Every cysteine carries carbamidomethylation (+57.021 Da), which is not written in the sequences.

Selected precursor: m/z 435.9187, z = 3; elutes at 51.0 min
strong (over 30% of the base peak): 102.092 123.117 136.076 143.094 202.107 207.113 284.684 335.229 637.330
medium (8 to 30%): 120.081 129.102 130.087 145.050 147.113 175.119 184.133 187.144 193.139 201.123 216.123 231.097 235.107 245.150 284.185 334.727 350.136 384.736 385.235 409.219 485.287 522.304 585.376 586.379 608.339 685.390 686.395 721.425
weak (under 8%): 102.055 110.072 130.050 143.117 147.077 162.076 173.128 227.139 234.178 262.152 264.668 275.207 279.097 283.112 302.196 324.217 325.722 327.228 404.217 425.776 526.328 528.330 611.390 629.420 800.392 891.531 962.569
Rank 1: ITEAGLLGFEKK (prob. 0.90)
Modifications: none | Calculated monoisotopic mass: 1304.7340 Da | Precursor mass error: +0.2 ppm | Share of listed intensity explained: 11% | Species: Ectocarpus siliculosus | Precursor neutral mass: 1304.734 Da | Stretches of unproven order: I1-E3, G5-L6, G8-E10
Peak annotations: 147.113 y1 | 275.207 y2 | 608.339 y5 | 721.425 y6 | 891.531 y8 | 962.569 y9 | 129.102 y1-H2O | 130.087 y1-NH3 | 187.144 a2 | 102.055 Imm-E | 120.081 Imm-F

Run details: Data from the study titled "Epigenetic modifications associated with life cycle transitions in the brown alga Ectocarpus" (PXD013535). Taxonomy: Ectocarpus siliculosus. enzyme=trypsin. Setup: Q Exactive HF-X, HCD.